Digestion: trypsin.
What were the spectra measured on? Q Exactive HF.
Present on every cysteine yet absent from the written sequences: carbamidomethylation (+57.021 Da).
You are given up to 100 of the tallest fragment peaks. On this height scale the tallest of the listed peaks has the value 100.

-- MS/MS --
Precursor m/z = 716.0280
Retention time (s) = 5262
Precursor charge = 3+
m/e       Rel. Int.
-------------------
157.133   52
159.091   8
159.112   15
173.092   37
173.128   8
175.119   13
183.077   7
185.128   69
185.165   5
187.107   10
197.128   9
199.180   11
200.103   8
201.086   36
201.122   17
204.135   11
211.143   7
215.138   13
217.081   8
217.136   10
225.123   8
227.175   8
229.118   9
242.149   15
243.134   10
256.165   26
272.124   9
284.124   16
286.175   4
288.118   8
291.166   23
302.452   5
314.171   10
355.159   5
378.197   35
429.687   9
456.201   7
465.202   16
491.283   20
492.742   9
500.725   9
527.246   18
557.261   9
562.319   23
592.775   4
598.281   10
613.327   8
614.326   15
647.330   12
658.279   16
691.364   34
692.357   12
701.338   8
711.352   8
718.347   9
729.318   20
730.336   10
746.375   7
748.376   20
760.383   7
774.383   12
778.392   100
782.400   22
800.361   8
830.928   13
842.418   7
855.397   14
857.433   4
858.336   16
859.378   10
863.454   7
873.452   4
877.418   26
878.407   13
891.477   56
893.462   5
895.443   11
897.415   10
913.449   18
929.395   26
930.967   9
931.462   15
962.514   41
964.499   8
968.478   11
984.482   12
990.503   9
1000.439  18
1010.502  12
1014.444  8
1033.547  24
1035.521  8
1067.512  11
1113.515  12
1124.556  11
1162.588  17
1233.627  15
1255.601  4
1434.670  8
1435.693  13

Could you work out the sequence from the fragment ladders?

The precursor, m/z 716.0280 with charge state 3+, has neutral mass 2145.062 Da.

Reading from the C-terminal end, the y series starts at water plus a proton (19.018):
y2 204.135: +185.117 = a gap that fits G + K (order open)
y3 291.166: +87.031 = S
y4 378.197: +87.031 = S
y5 491.283: +113.086 = L/I
y6 562.319: +71.036 = A
y7 691.364: +129.045 = E
y8 778.392: +87.028 = S
y9 891.477: +113.085 = L/I
y10 962.514: +71.037 = A
y11 1033.547: +71.033 = A
y12 1162.588: +129.041 = E
y13 1233.627: +71.039 = A
y15 1435.693: +202.066 = a gap that fits A + M, or D + S (order open)
From: last y ion; to: whole peptide (MH+); difference: 710.38 = a gap (residues unknown)

b series, N-terminal residue first, counted from a proton (1.007):
b2 185.128: +184.121 = a gap that fits A + L/I (order open)
b3 256.165: +71.037 = A
b(n) 782.400: +526.235 = a gap (residues unknown)
b(n) 913.449: +131.049 = M
b(n) 984.482: +71.033 = A
b(n) 1113.515: +129.033 = E
b(n) 1255.601: +142.086 = a mass that would fit A + A

From b 256.165, y 1435.693 and the neutral mass: 455.22 = a gap (residues unknown)
From b 782.400, y 1435.693 and the neutral mass: 71.02 = A

Putting the steps together: <184.121>A<455.22>AMAEAALSEALSS<185.117>. This is not a full sequence. Each L may be isoleucine.

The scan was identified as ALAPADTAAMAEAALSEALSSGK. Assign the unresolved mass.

184.121 = AL (calculated 184.121)
455.22 = PADTA (calculated 455.202)
185.117 = GK (calculated 185.116)
The peptide's calculated mass is 2145.062 Da.

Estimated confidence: high, 99%
Matched peaks: 157.133 a2+; 173.092 TA internal; 173.128 LS-CO internal; 183.077 AE-H2O internal; 185.128 b2+; 187.107 y2-NH3+; 201.086 AE internal; 201.122 LS internal; 204.135 y2+; 217.081 DT internal; 256.165 b3+; 272.124 AEA internal; 284.124 PAD internal; 288.118 ADT internal; 291.166 y3+; 314.171 EAL internal; 355.159 APAD internal; 378.197 y4+; 491.283 y5+; 527.246 PADTAA internal; 562.319 y6+; 691.364 y7+; 718.347 y15++; 760.383 y8-H2O+; 778.392 y8+; 782.400 b9+; 873.452 y9-H2O+; 891.477 y9+; 895.443 b10-H2O+; 897.415 y19++; 913.449 b10+; 962.514 y10+; 984.482 b11+; 1033.547 y11+; 1113.515 b12+; 1162.588 y12+; 1233.627 y13+; 1255.601 b14+; 1435.693 y15+